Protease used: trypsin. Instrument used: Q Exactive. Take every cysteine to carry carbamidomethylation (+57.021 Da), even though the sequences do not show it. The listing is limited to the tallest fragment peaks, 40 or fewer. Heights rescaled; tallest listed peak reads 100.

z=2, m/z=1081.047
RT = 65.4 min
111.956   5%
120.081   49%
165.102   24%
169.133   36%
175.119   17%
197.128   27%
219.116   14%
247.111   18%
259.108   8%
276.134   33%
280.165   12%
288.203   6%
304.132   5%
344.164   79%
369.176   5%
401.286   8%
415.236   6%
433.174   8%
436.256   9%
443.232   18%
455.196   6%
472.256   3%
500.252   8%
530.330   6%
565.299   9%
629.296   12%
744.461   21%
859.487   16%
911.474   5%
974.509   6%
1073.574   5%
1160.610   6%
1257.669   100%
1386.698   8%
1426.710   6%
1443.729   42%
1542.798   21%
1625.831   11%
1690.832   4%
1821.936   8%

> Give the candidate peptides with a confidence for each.
FQPVM[Oxidation]VGEPSVDDTIEILR 99%

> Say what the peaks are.
120.08 immonium F | 169.13 internal-PV-CO | 175.12 y1 | 197.13 internal-PV | 219.12 internal-VM[Oxidation]-CO | 247.11 internal-VM[Oxidation] | 259.11 b2-NH3 | 276.13 b2 | 288.20 y2 | 304.13 internal-M[Oxidation]VG | 344.16 internal-PVM[Oxidation] | 401.29 y3 | 433.17 internal-M[Oxidation]VGE | 443.23 internal-PVM[Oxidation]V | 472.26 b4 | 500.25 internal-PVM[Oxidation]VG | 530.33 y4 | 629.30 internal-PVM[Oxidation]VGE | 744.46 y6 | 859.49 y7 | 974.51 y8 | 1073.57 y9 | 1160.61 y10 | 1257.67 y11 | 1386.70 y12 | 1426.71 y13-NH3 | 1443.73 y13 | 1542.80 y14 | 1625.83 y15-CH4SO